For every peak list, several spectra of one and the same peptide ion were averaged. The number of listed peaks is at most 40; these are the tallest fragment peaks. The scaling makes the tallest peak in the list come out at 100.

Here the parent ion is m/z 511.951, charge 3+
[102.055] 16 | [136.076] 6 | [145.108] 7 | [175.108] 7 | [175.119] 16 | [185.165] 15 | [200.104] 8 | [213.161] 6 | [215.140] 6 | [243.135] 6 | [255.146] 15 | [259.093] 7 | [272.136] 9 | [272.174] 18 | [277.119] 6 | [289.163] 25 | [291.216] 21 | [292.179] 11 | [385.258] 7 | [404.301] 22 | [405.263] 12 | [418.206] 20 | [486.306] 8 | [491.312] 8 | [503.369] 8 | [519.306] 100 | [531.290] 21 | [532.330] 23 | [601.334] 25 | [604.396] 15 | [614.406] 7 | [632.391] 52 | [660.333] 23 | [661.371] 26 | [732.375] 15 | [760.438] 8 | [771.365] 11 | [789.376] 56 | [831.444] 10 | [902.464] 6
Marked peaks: 175.119 y1 | 289.163 y2 | 418.206 y3 | 531.290 y4 | 660.333 y5 | 789.376 y6 | 902.464 y7 | 292.179 b1 | 405.263 b2 | 519.306 b3 | 632.391 b4 | 272.136 y2-NH3 | 771.365 y6-H2O | 491.312 a3 | 604.396 a4 | 215.140 int(IE-CO) | 243.135 int(IE) | 259.093 int(EE) | 102.055 imm E | 145.108 tag ion
Possible peptides:
1) [iTRAQ4plex]-FINIIEEIENR	0.99
Mods: an iTRAQ 4-plex tag on the N-terminus
Elemental formula: C66[13C]3H112N17[15N]O21
Calculated mass: 1532.8320 Da
Share of listed intensity explained: 62%
Bonds covered: 10 of 10
Order not shown by the fragments: none

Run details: Taxonomy: Plasmodium falciparum. Peptide fragmentation: HCD.